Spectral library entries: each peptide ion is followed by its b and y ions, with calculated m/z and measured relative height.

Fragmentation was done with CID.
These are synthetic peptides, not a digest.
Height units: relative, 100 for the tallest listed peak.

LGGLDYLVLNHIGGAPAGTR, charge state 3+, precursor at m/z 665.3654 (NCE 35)
228.13 7 b3
251.14 5 y5^2+
286.66 2 y6^2+
341.22 8 b4
343.68 3 y8^2+
404.23 2 y4
456.25 14 b5
468.75 9 y10^2+
501.28 30 y5
525.78 23 y11^2+
572.32 4 y6
582.32 39 y12^2+
598.33 22 b11^2+
619.31 15 b6
629.34 18 y7
631.85 62 y13^2+
654.87 10 b12^2+
683.38 2 b13^2+
686.36 41 y8
688.39 47 y14^2+
711.89 3 b14^2+
732.39 12 b7
747.41 20 b15^2+
769.93 60 y15^2+
795.94 1 b16^2+
799.44 10 y9
827.44 100 y16^2+
831.46 21 b8
859.96 2 b18^2+
883.98 16 y17^2+
910.49 2 b19^2+
912.49 49 y18^2+
936.50 2 y10
941.00 49 y19^2+
944.55 9 b9
1050.54 1 y11
1058.59 2 b10
1195.65 4 b11

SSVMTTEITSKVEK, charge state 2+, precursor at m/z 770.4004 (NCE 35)
274.14 10 b3
276.16 8 y2
375.22 12 y3
405.18 7 b4
503.32 10 y4
506.23 4 b5
517.79 4 y9^2+
568.31 22 y10^2+
583.29 2 b11^2+
590.35 28 y5
607.28 1 b6
632.83 2 b12^2+
633.83 71 y11^2+
683.37 55 y12^2+
691.40 65 y6
697.35 1 b13^2+
726.88 8 y13^2+
736.32 7 b7
804.48 57 y7
849.40 6 b8
933.53 54 y8
950.45 3 b9
1034.57 91 y9
1037.48 4 b10
1135.62 100 y10
1165.58 8 b11
1264.65 29 b12
1266.66 38 y11
1365.73 4 y12
1393.69 33 b13

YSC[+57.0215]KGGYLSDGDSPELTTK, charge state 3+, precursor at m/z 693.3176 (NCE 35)
248.16 15 y2
251.10 7 b2
296.17 1 y5^2+
344.70 14 y6^2+
349.21 23 y3
388.21 6 y7^2+
408.67 2 b7^2+
411.13 5 b3
445.73 2 y8^2+
462.29 31 y4
465.21 22 b8^2+
474.24 1 y9^2+
508.73 16 b9^2+
531.75 7 y10^2+
539.23 6 b4
566.24 100 b10^2+
575.27 36 y11^2+
591.33 6 y5
594.75 20 b11^2+
596.25 4 b5
631.81 15 y12^2+
652.27 73 b12^2+
653.27 21 b6
688.39 20 y6
744.31 2 b14^2+
770.36 4 y15^2+
775.42 70 y7
808.83 8 b15^2+
816.33 29 b7
834.41 6 y16^2+
865.37 16 b16^2+
890.45 38 y8
914.43 37 y17^2+
915.90 21 b17^2+
929.42 72 b8
947.47 69 y9
957.94 11 y18^2+
966.42 4 b18^2+
1016.45 19 b9
1062.49 38 y10
1131.48 20 b10
1149.53 32 y11
1188.50 2 b11
1262.61 1 y12
1303.53 3 b12
1390.56 4 b13

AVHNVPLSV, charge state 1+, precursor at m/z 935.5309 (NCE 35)
308.17 4 b3
415.26 5 y4
422.21 19 b4
514.32 2 y5
521.28 100 b5
618.34 2 b6
628.37 1 y6
731.42 21 b7
765.43 14 y7
818.45 19 b8

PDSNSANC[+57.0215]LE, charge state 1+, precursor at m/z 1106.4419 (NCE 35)
414.16 14 b4
421.18 4 y3
501.19 16 b5
535.22 11 y4
572.23 14 b6
606.26 8 y5
686.27 43 b7
693.29 21 y6
807.33 12 y7
846.30 34 b8
894.36 37 y8
959.39 100 b9
1009.39 5 y9

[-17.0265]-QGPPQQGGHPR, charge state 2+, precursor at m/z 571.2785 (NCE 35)
175.12 10 y1
262.14 2 y5^2+
266.11 15 b3
272.17 96 y2
326.17 1 y6^2+
363.17 9 b4
390.20 1 y7^2+
409.23 17 y3
435.70 2 b9^2+
438.73 8 y8^2+
466.25 19 y4
484.22 5 b10^2+
487.25 60 y9^2+
491.22 27 b5
515.76 2 y10^2+
523.27 75 y5
619.28 14 b6
651.33 57 y6
676.30 11 b7
733.33 6 b8
779.39 14 y7
870.39 100 b9
876.44 16 y8
967.44 4 b10

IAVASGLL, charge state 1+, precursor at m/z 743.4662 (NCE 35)
284.20 2 b3
355.23 4 b4
389.24 3 y4
442.27 9 b5
460.28 11 y5
499.29 28 b6
559.34 10 y6
612.37 100 b7

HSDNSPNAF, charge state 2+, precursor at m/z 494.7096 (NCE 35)
166.09 25 y1
237.12 8 y2
376.65 4 b7^2+
412.17 100 b8^2+
448.22 16 y4
454.17 4 b4
535.25 2 y5
541.20 23 b5
752.30 14 b7
823.33 62 b8

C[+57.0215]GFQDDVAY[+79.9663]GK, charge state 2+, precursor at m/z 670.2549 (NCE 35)
204.13 11 y2
218.06 10 b2
365.13 71 b3
366.65 6 y6^2+
447.16 70 y3
488.19 10 y8^2+
493.19 22 b4
518.20 92 y4
561.73 27 y9^2+
590.24 17 y10^2+
608.21 36 b5
617.27 63 y5
723.24 23 b6
732.30 49 y6
822.31 23 b7
847.32 100 y7
893.35 24 b8
975.38 18 y8
1122.45 28 y9
1136.38 26 b9
1179.47 7 y10
1193.40 5 b10

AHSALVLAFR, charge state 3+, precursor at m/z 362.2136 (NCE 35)
175.12 2 y1
197.12 8 y3^2+
253.66 85 y4^2+
290.17 39 b6^2+
303.19 13 y5^2+
322.19 34 y2
346.71 100 b7^2+
382.23 40 b8^2+
393.22 84 y3
395.25 2 y7^2+
455.76 2 b9^2+
480.26 32 b5
506.31 63 y4
507.30 21 y9^2+
579.32 64 b6
605.38 2 y5
692.41 7 b7

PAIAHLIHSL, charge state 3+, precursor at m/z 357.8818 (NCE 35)
110.07 11 immonium H
132.10 8 y1
169.10 14 b2
219.13 35 y2
245.64 73 b5^2+
282.18 8 b3
291.68 24 y5^2+
302.18 22 b6^2+
395.73 8 y7^2+
427.26 100 b8^2+
452.27 68 y8^2+
469.28 24 y4
470.77 54 b9^2+
487.79 59 y9^2+
490.28 32 b5
582.36 32 y5
603.36 3 b6
716.45 11 b7
790.46 3 y7

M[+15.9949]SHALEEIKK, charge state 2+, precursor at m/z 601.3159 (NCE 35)
235.07 5 b2
275.21 11 y2
372.13 11 b3
388.29 23 y3
443.17 16 b4
484.28 100 y8^2+
517.33 20 y4
528.26 11 b9^2+
556.25 23 b5
646.38 20 y5
685.30 23 b6
759.46 39 y6
814.34 48 b7
830.50 50 y7
927.42 75 b8
967.56 20 y8
1054.59 9 y9
1055.52 36 b9